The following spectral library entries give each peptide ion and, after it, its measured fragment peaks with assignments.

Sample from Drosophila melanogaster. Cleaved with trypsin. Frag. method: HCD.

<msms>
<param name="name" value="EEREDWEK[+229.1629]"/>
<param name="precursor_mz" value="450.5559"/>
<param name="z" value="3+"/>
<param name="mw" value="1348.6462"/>
<peaks>
<Peak mz="159.092" relInt="999" label="imm W"/>
<Peak mz="376.276" relInt="703" label="y1"/>
<Peak mz="641.253" relInt="454" label="b5-H2O"/>
<Peak mz="505.320" relInt="374" label="y2"/>
<Peak mz="659.264" relInt="304" label="b5"/>
<Peak mz="230.170" relInt="251" label="intact tag"/>
<Peak mz="487.309" relInt="218" label="y2-H2O"/>
<Peak mz="569.269" relInt="143"/>
<Peak mz="132.081" relInt="137"/>
<Peak mz="397.184" relInt="131" label="b3-H2O"/>
<Peak mz="170.060" relInt="112"/>
<Peak mz="498.232" relInt="104"/>
<Peak mz="400.173" relInt="89"/>
<Peak mz="587.278" relInt="84"/>
<Peak mz="526.227" relInt="81" label="b4-H2O"/>
<Peak mz="557.351" relInt="68"/>
<Peak mz="380.157" relInt="67"/>
<Peak mz="187.087" relInt="59"/>
<Peak mz="391.167" relInt="55"/>
<Peak mz="415.195" relInt="52" label="b3"/>
<Peak mz="241.082" relInt="51" label="b2-H2O"/>
<Peak mz="112.087" relInt="50" label="imm R-NH3"/>
<Peak mz="269.125" relInt="49"/>
<Peak mz="799.329" relInt="47"/>
<Peak mz="530.221" relInt="45" label="int. ERED"/>
<Peak mz="115.087" relInt="45"/>
<Peak mz="167.082" relInt="44"/>
<Peak mz="213.087" relInt="43"/>
<Peak mz="244.158" relInt="40" label="y2-H2O++"/>
<Peak mz="845.336" relInt="40" label="b6"/>
<Peak mz="623.242" relInt="40"/>
<Peak mz="817.338" relInt="39"/>
<Peak mz="195.077" relInt="39"/>
<Peak mz="827.326" relInt="37" label="b6-H2O"/>
<Peak mz="409.178" relInt="37"/>
<Peak mz="382.162" relInt="36"/>
<Peak mz="159.077" relInt="35"/>
<Peak mz="175.119" relInt="33"/>
<Peak mz="231.098" relInt="32" label="a2"/>
<Peak mz="362.147" relInt="32"/>
<Peak mz="384.151" relInt="29"/>
<Peak mz="544.237" relInt="29" label="b4"/>
<Peak mz="516.242" relInt="29" label="a4"/>
<Peak mz="185.092" relInt="28"/>
<Peak mz="142.065" relInt="28"/>
<Peak mz="587.324" relInt="28"/>
<Peak mz="158.084" relInt="27"/>
<Peak mz="331.254" relInt="27"/>
<Peak mz="529.357" relInt="26"/>
<Peak mz="543.253" relInt="25"/>
<Peak mz="136.076" relInt="25"/>
<Peak mz="110.072" relInt="24"/>
<Peak mz="172.097" relInt="24"/>
<Peak mz="169.076" relInt="24"/>
<Peak mz="249.053" relInt="24"/>
<Peak mz="369.189" relInt="23"/>
<Peak mz="251.114" relInt="23"/>
<Peak mz="157.126" relInt="23"/>
<Peak mz="147.113" relInt="23"/>
<Peak mz="546.288" relInt="23" label="y6++"/>
<Peak mz="274.119" relInt="22"/>
<Peak mz="229.167" relInt="22"/>
<Peak mz="359.250" relInt="22" label="y1-NH3"/>
<Peak mz="248.181" relInt="22"/>
</peaks>
</msms>
Estimated confidence: confident

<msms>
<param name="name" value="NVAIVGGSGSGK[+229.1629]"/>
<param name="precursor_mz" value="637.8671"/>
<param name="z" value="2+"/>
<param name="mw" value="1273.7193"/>
<peaks>
<Peak mz="214.119" relInt="999" label="b2"/>
<Peak mz="285.156" relInt="783" label="b3"/>
<Peak mz="778.427" relInt="635" label="y7"/>
<Peak mz="186.124" relInt="512" label="a2"/>
<Peak mz="877.496" relInt="390" label="y8"/>
<Peak mz="230.170" relInt="264" label="intact tag"/>
<Peak mz="110.072" relInt="182"/>
<Peak mz="721.406" relInt="180" label="y6"/>
<Peak mz="577.352" relInt="158" label="y4"/>
<Peak mz="433.298" relInt="141" label="y2"/>
<Peak mz="664.384" relInt="131" label="y5"/>
<Peak mz="136.076" relInt="125"/>
<Peak mz="520.331" relInt="103" label="y3"/>
<Peak mz="376.276" relInt="102" label="y1"/>
<Peak mz="157.134" relInt="89" label="int. AI-CO"/>
<Peak mz="133.043" relInt="82"/>
<Peak mz="268.130" relInt="81" label="b3-NH3"/>
<Peak mz="990.580" relInt="81" label="y9"/>
<Peak mz="185.129" relInt="78" label="int. AI"/>
<Peak mz="147.113" relInt="76"/>
<Peak mz="257.161" relInt="74" label="a3"/>
<Peak mz="398.240" relInt="71" label="b4"/>
<Peak mz="226.119" relInt="66"/>
<Peak mz="631.327" relInt="65"/>
<Peak mz="141.103" relInt="56"/>
<Peak mz="169.097" relInt="53"/>
<Peak mz="185.165" relInt="47" label="int. IV-CO"/>
<Peak mz="760.416" relInt="45" label="y7-H2O"/>
<Peak mz="175.119" relInt="44"/>
<Peak mz="517.283" relInt="43"/>
<Peak mz="267.145" relInt="41" label="b3-H2O"/>
<Peak mz="197.093" relInt="40" label="b2-NH3"/>
<Peak mz="614.372" relInt="40"/>
<Peak mz="763.362" relInt="38"/>
<Peak mz="791.357" relInt="38"/>
<Peak mz="475.273" relInt="33"/>
<Peak mz="1061.622" relInt="33" label="y10"/>
<Peak mz="258.145" relInt="33"/>
<Peak mz="816.453" relInt="31"/>
<Peak mz="859.482" relInt="31" label="y8-H2O"/>
<Peak mz="610.342" relInt="31"/>
<Peak mz="359.214" relInt="28"/>
<Peak mz="505.283" relInt="27"/>
<Peak mz="298.098" relInt="27"/>
<Peak mz="687.796" relInt="25"/>
<Peak mz="350.677" relInt="25"/>
<Peak mz="313.187" relInt="23"/>
<Peak mz="176.160" relInt="22"/>
<Peak mz="891.431" relInt="21"/>
<Peak mz="173.150" relInt="21"/>
<Peak mz="223.108" relInt="21"/>
<Peak mz="424.219" relInt="20"/>
<Peak mz="742.405" relInt="20"/>
<Peak mz="240.135" relInt="20"/>
<Peak mz="507.801" relInt="20"/>
<Peak mz="603.329" relInt="20"/>
<Peak mz="581.328" relInt="19"/>
<Peak mz="157.097" relInt="19" label="int. VG"/>
<Peak mz="815.447" relInt="19"/>
<Peak mz="1051.459" relInt="19"/>
<Peak mz="213.160" relInt="18" label="int. IV"/>
<Peak mz="460.261" relInt="18"/>
<Peak mz="370.246" relInt="18" label="a4"/>
<Peak mz="284.198" relInt="18" label="int. VAI"/>
</peaks>
</msms>
Estimated confidence: confident

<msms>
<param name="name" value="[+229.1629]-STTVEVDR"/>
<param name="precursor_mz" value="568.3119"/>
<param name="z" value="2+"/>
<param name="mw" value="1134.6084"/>
<peaks>
<Peak mz="175.119" relInt="999" label="y1"/>
<Peak mz="519.298" relInt="375" label="b3"/>
<Peak mz="230.170" relInt="363" label="intact tag"/>
<Peak mz="618.366" relInt="226" label="b4"/>
<Peak mz="747.409" relInt="224" label="b5"/>
<Peak mz="158.093" relInt="201" label="y1-NH3"/>
<Peak mz="273.119" relInt="173" label="y2-NH3"/>
<Peak mz="116.071" relInt="152"/>
<Peak mz="389.214" relInt="148" label="y3"/>
<Peak mz="501.287" relInt="124" label="b3-H2O"/>
<Peak mz="978.490" relInt="123"/>
<Peak mz="317.202" relInt="122" label="b1"/>
<Peak mz="201.123" relInt="117" label="int. TV"/>
<Peak mz="418.250" relInt="115" label="b2"/>
<Peak mz="977.490" relInt="113"/>
<Peak mz="289.207" relInt="98" label="a1"/>
<Peak mz="112.087" relInt="97" label="imm R-NH3"/>
<Peak mz="188.160" relInt="93"/>
<Peak mz="102.055" relInt="88" label="imm E"/>
<Peak mz="475.272" relInt="85"/>
<Peak mz="590.371" relInt="80" label="a4"/>
<Peak mz="491.303" relInt="77" label="a3"/>
<Peak mz="158.056" relInt="75"/>
<Peak mz="229.118" relInt="73" label="int. VE"/>
<Peak mz="981.497" relInt="65"/>
<Peak mz="719.414" relInt="65" label="a5"/>
<Peak mz="290.146" relInt="60" label="y2"/>
<Peak mz="372.188" relInt="59" label="y3-NH3"/>
<Peak mz="115.087" relInt="59"/>
<Peak mz="183.113" relInt="58" label="int. TV-H2O"/>
<Peak mz="185.092" relInt="55" label="int. TT-H2O"/>
<Peak mz="960.466" relInt="54"/>
<Peak mz="272.124" relInt="51"/>
<Peak mz="819.421" relInt="46" label="y7"/>
<Peak mz="255.109" relInt="46"/>
<Peak mz="330.166" relInt="43" label="int. TVE"/>
<Peak mz="617.325" relInt="43" label="y5"/>
<Peak mz="906.453" relInt="41"/>
<Peak mz="600.356" relInt="40" label="b4-H2O"/>
<Peak mz="326.135" relInt="40"/>
<Peak mz="390.255" relInt="39" label="a2"/>
<Peak mz="718.373" relInt="39" label="y6"/>
<Peak mz="176.160" relInt="39"/>
<Peak mz="230.114" relInt="39"/>
<Peak mz="284.161" relInt="38"/>
<Peak mz="173.129" relInt="36" label="int. TV-CO"/>
<Peak mz="574.341" relInt="36"/>
<Peak mz="213.816" relInt="33"/>
<Peak mz="518.257" relInt="32" label="y4"/>
<Peak mz="186.153" relInt="32"/>
<Peak mz="933.463" relInt="31"/>
<Peak mz="212.103" relInt="31"/>
<Peak mz="231.098" relInt="30"/>
<Peak mz="213.823" relInt="29"/>
<Peak mz="959.477" relInt="28"/>
<Peak mz="400.239" relInt="28" label="b2-H2O"/>
<Peak mz="171.077" relInt="28"/>
<Peak mz="230.176" relInt="27"/>
<Peak mz="633.348" relInt="26"/>
<Peak mz="157.109" relInt="25" label="y1-H2O"/>
<Peak mz="501.230" relInt="25" label="y4-NH3"/>
<Peak mz="203.103" relInt="25" label="int. TT"/>
<Peak mz="303.177" relInt="23"/>
<Peak mz="980.499" relInt="23"/>
</peaks>
</msms>
Estimated confidence: confident

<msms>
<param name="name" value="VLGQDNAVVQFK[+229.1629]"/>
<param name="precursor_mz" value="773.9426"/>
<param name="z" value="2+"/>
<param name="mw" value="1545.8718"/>
<peaks>
<Peak mz="750.473" relInt="999" label="y4"/>
<Peak mz="651.405" relInt="708" label="y3"/>
<Peak mz="523.346" relInt="676" label="y2"/>
<Peak mz="230.171" relInt="535" label="intact tag"/>
<Peak mz="376.277" relInt="514" label="y1"/>
<Peak mz="849.542" relInt="434" label="y5"/>
<Peak mz="185.165" relInt="389" label="a2"/>
<Peak mz="301.115" relInt="282" label="int. GQD"/>
<Peak mz="136.076" relInt="280"/>
<Peak mz="213.160" relInt="256" label="b2"/>
<Peak mz="634.377" relInt="220" label="y3-NH3"/>
<Peak mz="186.088" relInt="214" label="int. GQ"/>
<Peak mz="920.579" relInt="160" label="y6"/>
<Peak mz="486.195" relInt="122"/>
<Peak mz="110.072" relInt="111"/>
<Peak mz="1034.622" relInt="99" label="y7"/>
<Peak mz="230.078" relInt="96" label="int. DN"/>
<Peak mz="1149.649" relInt="94" label="y8"/>
<Peak mz="414.199" relInt="93" label="int. LGQD"/>
<Peak mz="284.088" relInt="92"/>
<Peak mz="249.160" relInt="89"/>
<Peak mz="469.169" relInt="88"/>
<Peak mz="400.184" relInt="87" label="int. DNAV"/>
<Peak mz="633.395" relInt="81" label="y3-H2O"/>
<Peak mz="285.156" relInt="77" label="int. NAV"/>
<Peak mz="355.162" relInt="75"/>
<Peak mz="341.110" relInt="73"/>
<Peak mz="540.243" relInt="72"/>
<Peak mz="523.216" relInt="71"/>
<Peak mz="398.132" relInt="69"/>
<Peak mz="175.119" relInt="68"/>
<Peak mz="299.172" relInt="68" label="int. LGQ"/>
<Peak mz="227.103" relInt="68"/>
<Peak mz="171.113" relInt="67" label="int. LG"/>
<Peak mz="653.327" relInt="66"/>
<Peak mz="244.093" relInt="66" label="int. QD"/>
<Peak mz="511.216" relInt="64"/>
<Peak mz="383.157" relInt="63"/>
<Peak mz="412.147" relInt="61"/>
<Peak mz="270.182" relInt="59" label="b3"/>
<Peak mz="169.061" relInt="59"/>
<Peak mz="568.238" relInt="58"/>
<Peak mz="610.284" relInt="55" label="b6-NH3"/>
<Peak mz="199.108" relInt="55"/>
<Peak mz="554.257" relInt="52"/>
<Peak mz="228.135" relInt="50" label="int. VQ"/>
<Peak mz="240.135" relInt="48"/>
<Peak mz="483.221" relInt="48"/>
<Peak mz="287.208" relInt="47"/>
<Peak mz="466.194" relInt="47"/>
<Peak mz="173.150" relInt="46"/>
<Peak mz="158.093" relInt="46" label="int. GQ-CO"/>
<Peak mz="582.291" relInt="45"/>
<Peak mz="358.136" relInt="44" label="int. QDN"/>
<Peak mz="120.081" relInt="42" label="imm F"/>
<Peak mz="715.436" relInt="42"/>
<Peak mz="513.268" relInt="41" label="b5"/>
<Peak mz="565.263" relInt="41"/>
<Peak mz="441.174" relInt="41"/>
<Peak mz="582.253" relInt="41"/>
<Peak mz="681.322" relInt="41" label="b7-NH3"/>
<Peak mz="742.424" relInt="41"/>
<Peak mz="410.241" relInt="40"/>
<Peak mz="429.174" relInt="40" label="int. QDNA"/>
</peaks>
</msms>
Estimated confidence: confident